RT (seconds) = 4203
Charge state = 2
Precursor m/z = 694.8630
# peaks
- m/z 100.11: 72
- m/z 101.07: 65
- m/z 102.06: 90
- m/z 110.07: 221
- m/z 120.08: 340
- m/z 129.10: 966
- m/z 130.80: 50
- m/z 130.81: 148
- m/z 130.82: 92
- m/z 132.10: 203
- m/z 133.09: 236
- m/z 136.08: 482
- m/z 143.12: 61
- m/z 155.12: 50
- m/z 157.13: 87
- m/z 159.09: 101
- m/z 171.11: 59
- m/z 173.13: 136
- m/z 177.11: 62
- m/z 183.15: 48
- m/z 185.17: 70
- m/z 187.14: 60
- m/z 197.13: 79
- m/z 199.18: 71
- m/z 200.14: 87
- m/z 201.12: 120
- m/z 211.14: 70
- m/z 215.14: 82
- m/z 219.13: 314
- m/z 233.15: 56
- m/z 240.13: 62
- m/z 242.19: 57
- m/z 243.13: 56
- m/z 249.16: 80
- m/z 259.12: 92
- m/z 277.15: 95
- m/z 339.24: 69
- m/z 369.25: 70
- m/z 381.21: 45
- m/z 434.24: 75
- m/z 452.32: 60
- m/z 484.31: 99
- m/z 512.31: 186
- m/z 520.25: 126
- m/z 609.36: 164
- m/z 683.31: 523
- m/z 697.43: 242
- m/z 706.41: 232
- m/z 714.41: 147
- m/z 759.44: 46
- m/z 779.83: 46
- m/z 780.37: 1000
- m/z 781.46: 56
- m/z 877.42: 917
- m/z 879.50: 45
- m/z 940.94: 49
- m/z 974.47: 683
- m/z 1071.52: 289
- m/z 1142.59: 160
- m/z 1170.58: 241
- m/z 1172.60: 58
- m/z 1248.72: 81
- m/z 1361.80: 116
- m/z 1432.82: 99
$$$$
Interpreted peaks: 132.10 [y1 +L] | 219.13 [y2 +S] | 512.31 [y5 +PPV] | 609.36 [y6 +P] | 706.41 [y7 +P] | 520.25 [b4] | 683.31 [b5 +Y] | 780.37 [b6 +P] | 877.42 [b7 +P] | 974.47 [b8 +P] | 1071.52 [b9 +P] | 1170.58 [b10 +V] | 201.12 [y2-H2O] | 1142.59 [a10] | 197.13 [PV internal] | 381.21 [PPVS internal] | 102.06 [imm E] | 120.08 [imm F] | 136.08 [imm Y]
Match: SRFEYPPPPVSL
Confidence: 99%
Backbone bonds with an ion: 8 of 11 | Protein: Probable E3 ubiquitin-protein ligase IRF2BPL (IRF2BPL, Q9H1B7) | Residues: 169-180 | Observed mass: 1387.711 Da

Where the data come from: Source organism: Homo sapiens. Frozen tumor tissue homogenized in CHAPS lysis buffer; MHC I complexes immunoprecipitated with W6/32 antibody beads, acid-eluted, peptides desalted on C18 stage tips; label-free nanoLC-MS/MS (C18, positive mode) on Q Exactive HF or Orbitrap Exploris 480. Sample conditions: material: lung tumor tissue; clinical group: non-small cell lung carcinoma; extract: MHC class I immunoprecipitation (W6/32), eluted peptides. The experiment did not involve protease digestion of the sample.